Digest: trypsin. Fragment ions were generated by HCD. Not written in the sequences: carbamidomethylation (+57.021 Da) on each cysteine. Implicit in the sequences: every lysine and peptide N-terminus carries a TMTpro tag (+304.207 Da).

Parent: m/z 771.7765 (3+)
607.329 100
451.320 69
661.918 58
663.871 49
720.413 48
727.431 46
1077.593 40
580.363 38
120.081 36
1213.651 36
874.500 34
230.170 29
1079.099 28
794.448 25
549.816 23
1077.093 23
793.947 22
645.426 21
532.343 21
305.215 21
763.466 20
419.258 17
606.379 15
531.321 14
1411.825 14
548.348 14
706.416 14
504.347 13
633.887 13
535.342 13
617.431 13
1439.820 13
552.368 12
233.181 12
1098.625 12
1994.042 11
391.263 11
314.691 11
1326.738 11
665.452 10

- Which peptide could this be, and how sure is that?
  - SRPPLQDDLLFFEK	confident, 99%

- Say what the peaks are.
  451.320	y1
580.363	y2
727.431	y3
874.500	y4
548.348	b2
1098.625	b7
549.816	b7^2
1213.651	b8
607.329	b8^2
1326.738	b9
663.871	b9^2
1439.820	b10
720.413	b10^2
793.947	b11^2
531.321	b2-NH3
314.691	b3-NH3^2
1411.825	a10
120.081	F immonium
305.215	cleaved tag
794.448	b11^2 iso1

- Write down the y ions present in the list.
  y1, y2, y3 and y4.

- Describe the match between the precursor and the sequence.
  The calculated m/z equals 771.7748; accordingly, the error equals +2.2 ppm.

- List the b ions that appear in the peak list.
  b2, b7, b8, b9, b10 and b11.

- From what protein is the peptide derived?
  Mitochondrial fission regulator 1 (MTFR1, Q15390, Homo sapiens), residues 99 to 112.